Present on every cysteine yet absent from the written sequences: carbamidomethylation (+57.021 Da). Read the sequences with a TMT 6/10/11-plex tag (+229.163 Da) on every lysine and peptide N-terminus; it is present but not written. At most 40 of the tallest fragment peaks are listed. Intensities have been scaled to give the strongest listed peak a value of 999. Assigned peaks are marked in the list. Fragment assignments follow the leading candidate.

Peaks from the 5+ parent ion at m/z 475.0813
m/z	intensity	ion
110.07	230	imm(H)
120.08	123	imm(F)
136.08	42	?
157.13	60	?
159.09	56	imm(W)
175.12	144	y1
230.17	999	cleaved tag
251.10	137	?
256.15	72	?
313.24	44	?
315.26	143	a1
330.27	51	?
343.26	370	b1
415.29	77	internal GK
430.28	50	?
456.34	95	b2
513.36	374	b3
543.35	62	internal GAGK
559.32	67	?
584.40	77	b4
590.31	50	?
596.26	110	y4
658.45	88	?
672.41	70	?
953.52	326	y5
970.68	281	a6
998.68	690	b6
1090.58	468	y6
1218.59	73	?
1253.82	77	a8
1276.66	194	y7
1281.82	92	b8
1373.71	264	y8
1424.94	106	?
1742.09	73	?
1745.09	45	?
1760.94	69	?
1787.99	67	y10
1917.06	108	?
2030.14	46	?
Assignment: IIGAGKPWHKNCFR - high, 99%
PTMs: only the fixed ones; Molecular formula: C101[13C]12H178N27[15N]3O23S; Explained intensity: 81%; Backbone bonds with an ion: 10 of 13; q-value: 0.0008; Precursor neutral mass: 2370.370 Da

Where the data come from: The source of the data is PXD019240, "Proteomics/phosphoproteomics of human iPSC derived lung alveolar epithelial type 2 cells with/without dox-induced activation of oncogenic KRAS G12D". Sample: Homo sapiens. Sample details: strain: iPSC line with NKX2-1 GFP and SFTPC tdTomato reporters; material: iPSC-derived alveolar epithelial type 2 cells; genotype: doxycycline-inducible KRAS G12D in AAVS1; extract: whole proteome; tmt mix: doxycycline vs vehicle. Cleavage enzyme: trypsin. The experiment used Q Exactive HF-X as its mass spectrometer. Fragment m/z values are singly charged equivalents where a charge could be assigned, and as recorded otherwise.